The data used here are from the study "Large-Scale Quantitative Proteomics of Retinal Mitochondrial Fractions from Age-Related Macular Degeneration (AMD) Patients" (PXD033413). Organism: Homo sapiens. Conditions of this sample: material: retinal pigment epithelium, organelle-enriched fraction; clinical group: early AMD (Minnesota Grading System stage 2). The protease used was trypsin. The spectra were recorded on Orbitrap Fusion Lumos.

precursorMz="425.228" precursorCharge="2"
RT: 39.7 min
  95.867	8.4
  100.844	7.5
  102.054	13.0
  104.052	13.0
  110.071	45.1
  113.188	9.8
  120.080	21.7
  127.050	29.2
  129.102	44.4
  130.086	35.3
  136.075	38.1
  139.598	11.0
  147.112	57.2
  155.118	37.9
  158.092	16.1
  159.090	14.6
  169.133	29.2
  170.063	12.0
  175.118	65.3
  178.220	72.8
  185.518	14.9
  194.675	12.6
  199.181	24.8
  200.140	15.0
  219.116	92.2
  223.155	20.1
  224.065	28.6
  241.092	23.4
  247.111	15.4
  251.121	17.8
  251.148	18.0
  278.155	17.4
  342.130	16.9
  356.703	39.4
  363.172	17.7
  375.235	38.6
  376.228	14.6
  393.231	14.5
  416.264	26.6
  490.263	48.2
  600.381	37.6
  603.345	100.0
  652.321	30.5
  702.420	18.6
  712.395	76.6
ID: M[+15.9949]VLDSLR
Reliability: 0.99
Formula: C35H64N10O12S
Explained intensity: 31%
Backbone bonds with an ion: 5 of 6
From protein: Solute carrier family 35 member F6 (SLC35F6, Q8N357)
Location: 293-299
Organism: Homo sapiens
Fragment assignments: y1 +R 175.12, y3 +SL 375.24, y4 +D 490.26, y5 +L 603.35, y6 +V 702.42, b2 +M[+15.9949]V 247.11, y1-17 158.09, a2 219.12, prec-64^2 393.23, M immonium 104.05